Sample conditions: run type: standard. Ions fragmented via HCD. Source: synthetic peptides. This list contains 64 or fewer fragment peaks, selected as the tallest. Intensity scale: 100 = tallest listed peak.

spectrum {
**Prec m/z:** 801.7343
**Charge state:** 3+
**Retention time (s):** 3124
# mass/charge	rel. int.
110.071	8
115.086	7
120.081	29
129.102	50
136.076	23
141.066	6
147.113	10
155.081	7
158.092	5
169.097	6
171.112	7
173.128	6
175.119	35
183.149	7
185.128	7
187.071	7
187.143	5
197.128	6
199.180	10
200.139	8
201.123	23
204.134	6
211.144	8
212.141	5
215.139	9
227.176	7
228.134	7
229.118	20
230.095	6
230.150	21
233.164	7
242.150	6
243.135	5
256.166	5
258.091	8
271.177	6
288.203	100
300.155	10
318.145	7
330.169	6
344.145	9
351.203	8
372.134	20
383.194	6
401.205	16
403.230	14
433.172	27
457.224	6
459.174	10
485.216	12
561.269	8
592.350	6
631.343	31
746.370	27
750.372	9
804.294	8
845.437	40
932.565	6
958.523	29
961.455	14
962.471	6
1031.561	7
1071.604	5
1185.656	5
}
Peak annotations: 175.12 [y1 +R] | 288.20 [y2 +I] | 403.23 [y3 +D] | 631.34 [y5 +LD] | 746.37 [y6 +D] | 845.44 [y7 +V] | 958.52 [y8 +L] | 1071.60 [y9 +L] | 1185.66 [y10 +N] | 187.07 [b2 +AD] | 300.16 [b3 +I] | 401.21 [b4 +T] | 961.46 [b9] | 158.09 [y1-NH3] | 271.18 [y2-NH3] | 383.19 [b4-H2O] | 155.08 [int. PG] | 187.14 [int. IT-CO] | 197.13 [int. IT-H2O] | 199.18 [int. LL-CO] | 200.14 [int. NL-CO] | 201.12 [int. DI-CO] | 212.14 [int. TK-H2O] | 215.14 [int. IT] | 227.18 [int. LL] | 228.13 [int. NL] | 229.12 [int. DI] | 230.10 [int. PC[Carbamidomethyl]-CO] | 230.15 [int. TK] | 258.09 [int. PC[Carbamidomethyl]] | 318.15 [int. PGY] | 344.15 [int. DLD] | 372.13 [int. PC[Carbamidomethyl]N] | 433.17 [int. PGYD] | 459.17 [int. DLDD] | 485.22 [int. PC[Carbamidomethyl]NL] | 136.08 [imm Y]
Putative peptide: ADITKPGYDPC[Carbamidomethyl]NLLVDLDDIR
Est. probability: 99%
PTMs: carbamidomethylation on C11; Formula: C104H167N27O36S; Precursor mass error: +1.0 ppm; Explained intensity: 70%; Neutral mass: 2402.181 Da; Order not shown by the fragments: A1-D2, K5-D9, P10-C11, L17-D18